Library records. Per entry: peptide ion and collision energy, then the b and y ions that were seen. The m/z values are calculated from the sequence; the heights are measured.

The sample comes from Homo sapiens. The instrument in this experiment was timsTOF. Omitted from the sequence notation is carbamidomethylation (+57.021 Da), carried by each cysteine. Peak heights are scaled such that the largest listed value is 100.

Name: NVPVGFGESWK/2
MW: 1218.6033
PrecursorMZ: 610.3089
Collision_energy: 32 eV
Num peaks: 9
311.171 34 b3
333.192 46 y2
420.224 47 y3
549.267 8 y4
606.288 53 y5
753.357 39 y6
810.378 60 y7
909.446 49 y8
1006.499 100 y9

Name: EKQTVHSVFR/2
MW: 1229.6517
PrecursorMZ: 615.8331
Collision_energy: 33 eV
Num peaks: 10
322.187 41 y2
386.203 51 b3
487.251 53 b4
508.288 78 y4
586.320 56 b5
645.347 67 y5
723.378 20 b6
744.415 75 y6
845.463 100 y7
973.521 57 y8

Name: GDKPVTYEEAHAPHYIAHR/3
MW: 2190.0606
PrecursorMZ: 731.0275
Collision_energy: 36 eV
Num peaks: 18
447.241 55 y7^2+
496.299 33 y4
598.320 33 b6
614.286 37 b11^2+
649.804 31 b12^2+
659.362 38 y5
715.850 19 y12^2+
766.860 35 b14^2+
797.381 56 y13^2+
847.905 37 y14^2+
848.392 5 b15^2+
893.474 23 y7
897.440 23 y15^2+
945.966 100 y16^2+
964.511 20 y8
1090.505 33 b10
1101.570 25 y9
1298.601 17 b12

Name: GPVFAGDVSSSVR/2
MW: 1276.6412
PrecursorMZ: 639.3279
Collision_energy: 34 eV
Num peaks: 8
401.218 53 b4
448.251 88 y4
535.283 57 y5
634.352 75 y6
749.379 26 y7
806.400 62 y8
877.437 100 y9
1024.506 36 y10

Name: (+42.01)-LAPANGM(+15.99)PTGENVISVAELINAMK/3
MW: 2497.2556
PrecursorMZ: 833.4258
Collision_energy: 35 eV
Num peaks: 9
463.233 28 y4
576.317 73 y5
818.444 66 y7
889.481 100 y8
966.992 50 y18^2+
988.550 49 y9
1052.524 9 y20^2+
1075.582 18 y10
1188.666 82 y11

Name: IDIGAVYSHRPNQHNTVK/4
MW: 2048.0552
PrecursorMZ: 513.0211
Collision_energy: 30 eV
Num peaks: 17
229.118 75 b2
342.202 91 b3
347.229 40 y3
461.272 35 y4
547.297 61 y9^2+
598.331 32 y5
605.322 37 b11^2+
615.826 59 y10^2+
659.342 59 y11^2+
726.373 91 b13^2+
726.389 29 y6
740.874 100 y12^2+
790.408 82 y13^2+
825.927 26 y14^2+
854.437 71 y15^2+
937.485 63 y8
1093.586 8 y9

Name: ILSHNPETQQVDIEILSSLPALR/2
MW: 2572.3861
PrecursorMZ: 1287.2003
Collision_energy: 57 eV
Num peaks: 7
451.266 100 b4
456.293 97 y4
565.309 88 b5
791.405 46 b7
969.609 37 y9
1098.652 41 y10
1362.665 28 b12

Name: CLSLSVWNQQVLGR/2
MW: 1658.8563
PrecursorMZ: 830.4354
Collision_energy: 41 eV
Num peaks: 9
345.224 94 y3
361.154 86 b3
444.293 42 y4
660.339 48 b6
814.453 100 y7
846.418 28 b7
1000.532 84 y8
1099.601 35 y9
1186.633 59 y10